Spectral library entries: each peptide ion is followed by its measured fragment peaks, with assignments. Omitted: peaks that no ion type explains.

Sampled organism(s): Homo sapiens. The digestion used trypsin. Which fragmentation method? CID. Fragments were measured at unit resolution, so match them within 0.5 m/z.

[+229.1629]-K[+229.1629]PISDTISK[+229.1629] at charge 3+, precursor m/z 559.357
294.33 8 b1²⁺
376.22 9 y1
377.13 2 y1 13C
399.51 10 b3²⁺
463.34 26 y2
464.39 5 y2 13C
500.44 100 b5²⁺
550.91 23 b6²⁺
553.44 18 p-H2O³⁺
576.32 8 y3
577.32 2 y3 13C
587.41 11 b1
588.51 2 b1 13C
607.51 15 b7²⁺
650.91 4 b8²⁺
677.36 32 y4
678.41 9 y4 13C
792.39 3 y5
793.42 1 y5 13C
879.49 7 y6
880.48 2 y6 13C
1089.66 8 y8
1090.68 3 y8 13C
Probability correct: 0.99